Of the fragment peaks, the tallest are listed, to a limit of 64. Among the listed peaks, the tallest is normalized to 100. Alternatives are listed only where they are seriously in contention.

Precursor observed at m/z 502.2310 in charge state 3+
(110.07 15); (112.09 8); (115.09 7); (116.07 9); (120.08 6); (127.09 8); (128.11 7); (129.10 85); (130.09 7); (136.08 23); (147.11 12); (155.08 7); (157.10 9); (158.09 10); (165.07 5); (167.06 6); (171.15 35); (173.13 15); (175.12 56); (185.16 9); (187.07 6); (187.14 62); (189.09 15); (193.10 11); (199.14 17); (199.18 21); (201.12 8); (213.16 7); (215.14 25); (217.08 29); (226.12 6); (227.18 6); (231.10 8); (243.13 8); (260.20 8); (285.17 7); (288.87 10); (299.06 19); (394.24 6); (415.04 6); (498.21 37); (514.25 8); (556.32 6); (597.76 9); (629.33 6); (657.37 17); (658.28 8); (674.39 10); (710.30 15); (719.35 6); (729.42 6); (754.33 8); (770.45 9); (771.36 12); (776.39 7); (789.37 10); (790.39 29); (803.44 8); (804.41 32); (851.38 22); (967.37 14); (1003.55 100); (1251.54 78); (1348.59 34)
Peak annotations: 129.10 is a2; 1251.54 is y10; 175.12 is y1; 498.21 is y3; 1348.59 is y11; 136.08 is immonium Y; 710.30 is y5; 967.37 is y7; 158.09 is y1-NH3; 157.10 is b2; 597.76 is y9(2+); 112.09 is immonium R-NH3; 285.17 is GAR internal; 226.12 is PGA internal
Best match: GVPGARPC(cam)PDYC(cam)R
Certainty: almost certain
Formula: C62H97N21O19S2
Precursor mass error: +0.0 ppm
Matched intensity: 35%
Cleavages seen: 7 of 12
Neutral mass: 1503.671 Da
Order not fixed by the main ion series: G1-V2, A5-R6, P7-C8, P9-D10, Y11-C12

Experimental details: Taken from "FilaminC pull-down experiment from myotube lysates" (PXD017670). Species listed for the study: Homo sapiens and Mus musculus. Sample details: strain: C2 myotubes; material: myotube lysate pull-down eluate (gel band). Enzyme: trypsin. For these measurements the instrument was Q Exactive. Fragment peaks have been charge-reduced to 1+ wherever their charge could be determined.